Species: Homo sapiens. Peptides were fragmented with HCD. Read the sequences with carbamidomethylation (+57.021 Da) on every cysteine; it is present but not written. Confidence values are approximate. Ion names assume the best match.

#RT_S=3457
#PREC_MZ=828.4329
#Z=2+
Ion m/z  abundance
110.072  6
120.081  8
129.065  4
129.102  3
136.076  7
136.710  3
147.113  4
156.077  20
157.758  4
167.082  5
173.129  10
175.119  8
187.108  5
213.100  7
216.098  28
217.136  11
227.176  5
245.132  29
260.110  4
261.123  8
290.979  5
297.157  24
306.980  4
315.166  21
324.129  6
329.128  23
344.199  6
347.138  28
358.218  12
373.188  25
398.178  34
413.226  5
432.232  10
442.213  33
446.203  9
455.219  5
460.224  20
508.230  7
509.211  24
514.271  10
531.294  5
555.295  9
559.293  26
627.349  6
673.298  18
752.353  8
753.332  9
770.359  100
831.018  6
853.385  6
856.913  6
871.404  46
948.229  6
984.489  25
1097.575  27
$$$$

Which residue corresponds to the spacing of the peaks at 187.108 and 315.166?
They sit 128.058 apart, and that matches glutamine (Q) (residue mass 128.059).

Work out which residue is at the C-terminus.
Histidine, symbol H.

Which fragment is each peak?
156.08 (y1), 213.10 (y2), 398.18 (y4), 770.36 (y7), 871.40 (y8), 984.49 (y9), 1097.58 (y10), 187.11 (b2), 315.17 (b3), 446.20 (b4), 559.29 (b5), 324.13 (y3-NH3), 509.21 (y5-NH3), 753.33 (y7-NH3), 297.16 (b3-H2O), 531.29 (a5), 216.10 (int. SQ), 217.14 (int. ML-CO), 227.18 (int. LI), 245.13 (int. ML), 329.13 (int. SQM-H2O), 347.14 (int. SQM), 358.22 (int. MLI), 373.19 (int. QML), 460.22 (int. SQML), 110.07 (immonium H), 120.08 (immonium F)

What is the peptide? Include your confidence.
VSQMLILTPFQGQGH
Posterior probability: 0.99

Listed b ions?
b2, b3, b4 and b5.

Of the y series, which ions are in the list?
y1, y2, y4, y7, y8, y9 and y10.